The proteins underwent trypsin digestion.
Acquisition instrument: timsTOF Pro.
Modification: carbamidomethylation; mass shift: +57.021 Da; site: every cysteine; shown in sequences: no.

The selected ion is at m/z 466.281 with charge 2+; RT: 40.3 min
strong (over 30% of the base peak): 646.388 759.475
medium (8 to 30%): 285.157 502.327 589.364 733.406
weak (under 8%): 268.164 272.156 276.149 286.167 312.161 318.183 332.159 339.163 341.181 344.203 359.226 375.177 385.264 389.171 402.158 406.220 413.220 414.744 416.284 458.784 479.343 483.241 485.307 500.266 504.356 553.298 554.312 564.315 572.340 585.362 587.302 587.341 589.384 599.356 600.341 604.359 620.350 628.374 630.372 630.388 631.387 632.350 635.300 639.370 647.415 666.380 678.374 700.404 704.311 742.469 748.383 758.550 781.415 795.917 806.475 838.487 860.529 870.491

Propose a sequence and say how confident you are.
ATLGSTIIR
Reliability: 99%
Also possible: none close

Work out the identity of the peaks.
m/z 502.327: y4
m/z 589.364: y5
m/z 646.388: y6
m/z 759.475: y7
m/z 860.529: y8
m/z 485.307: y4-NH3
m/z 572.340: y5-NH3
m/z 628.374: y6-H2O
m/z 268.164: b3-H2O

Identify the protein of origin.
UDP-3-O-acylglucosamine N-acyltransferase (lpxD, A0A1M5SPK6), residues 220 to 228.

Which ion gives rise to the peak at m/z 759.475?
The ion y7 accounts for m/z 759.475: the last 7 residues (LGSTIIR), charge 1+.